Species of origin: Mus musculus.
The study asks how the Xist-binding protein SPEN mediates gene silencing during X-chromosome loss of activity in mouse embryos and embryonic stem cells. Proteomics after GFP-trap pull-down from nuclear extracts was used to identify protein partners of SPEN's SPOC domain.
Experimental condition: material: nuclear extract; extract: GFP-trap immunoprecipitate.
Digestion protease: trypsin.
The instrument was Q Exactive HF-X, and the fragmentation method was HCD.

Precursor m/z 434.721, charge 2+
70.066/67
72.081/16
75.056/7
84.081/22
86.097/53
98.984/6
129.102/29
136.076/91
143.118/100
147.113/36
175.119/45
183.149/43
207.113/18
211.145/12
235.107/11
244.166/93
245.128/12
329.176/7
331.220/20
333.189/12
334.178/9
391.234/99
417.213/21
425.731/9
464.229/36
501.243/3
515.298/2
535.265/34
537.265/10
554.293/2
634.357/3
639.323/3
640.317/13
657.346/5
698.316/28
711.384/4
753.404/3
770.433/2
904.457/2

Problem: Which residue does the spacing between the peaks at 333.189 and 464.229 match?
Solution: That is a gap of 131.040, so it matches methionine (M) (residue mass 131.040).

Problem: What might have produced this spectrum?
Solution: GIYAMASR
Conf.: 98%

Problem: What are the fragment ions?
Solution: a2 143.118; immonium Y 136.076; immonium L/I 86.097; y1 175.119; y4 464.229; y5 535.265; int. YA-CO 207.113; y3 333.189; y2-NH3 245.128; int. YA 235.107; b3 334.178